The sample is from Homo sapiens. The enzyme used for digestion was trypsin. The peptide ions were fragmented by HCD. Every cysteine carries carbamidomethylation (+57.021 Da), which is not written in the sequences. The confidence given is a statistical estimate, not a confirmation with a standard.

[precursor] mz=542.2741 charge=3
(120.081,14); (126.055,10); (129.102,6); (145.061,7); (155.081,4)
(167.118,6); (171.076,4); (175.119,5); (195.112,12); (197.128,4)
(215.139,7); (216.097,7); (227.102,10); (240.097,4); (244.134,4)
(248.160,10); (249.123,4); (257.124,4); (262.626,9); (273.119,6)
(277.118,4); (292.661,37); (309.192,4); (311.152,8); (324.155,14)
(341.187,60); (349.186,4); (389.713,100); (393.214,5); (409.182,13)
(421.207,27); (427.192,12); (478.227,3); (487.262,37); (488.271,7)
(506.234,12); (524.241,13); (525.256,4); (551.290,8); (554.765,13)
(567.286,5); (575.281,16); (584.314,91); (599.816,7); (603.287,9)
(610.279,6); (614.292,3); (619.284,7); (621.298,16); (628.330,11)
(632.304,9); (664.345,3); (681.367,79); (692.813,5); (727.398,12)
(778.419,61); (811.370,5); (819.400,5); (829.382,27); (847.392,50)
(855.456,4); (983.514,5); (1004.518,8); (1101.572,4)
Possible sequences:
1. SGAGPGPPPEPPPPSQR: 99%
Mods: none
Chemical formula: C71H109N21O23
Precursor error: -0.0 ppm
From protein: Zinc finger protein 219 (ZNF219, Q9P2Y4)
Residues: 554-570
Species: Homo sapiens
Observed mass: 1623.800 Da
Peak assignments: 145.061 (b2), 155.081 (internal GP), 167.118 (internal PP-CO), 175.119 (y1), 195.112 (internal PP), 216.097 (b3), 227.102 (internal PE), 244.134 (y4(2+)), 273.119 (b4), 292.661 (y5(2+)), 324.155 (internal PPE), 341.187 (y6(2+)), 349.186 (internal PGPP), 389.713 (y7(2+)), 409.182 (b6-H2O), 421.207 (internal PPPE), 427.192 (b6), 487.262 (y4), 506.234 (b7-H2O), 524.241 (b7), 551.290 (y10(2+)), 567.286 (y5-NH3), 575.281 (internal PGPPPE), 584.314 (y5), 599.816 (y11(2+)), 603.287 (b8-H2O), 621.298 (b8), 628.330 (y12(2+)), 664.345 (y6-NH3), 681.367 (y6), 778.419 (y7), 819.400 (a10), 829.382 (b10-H2O), 847.392 (b10), 1004.518 (y9), 1101.572 (y10)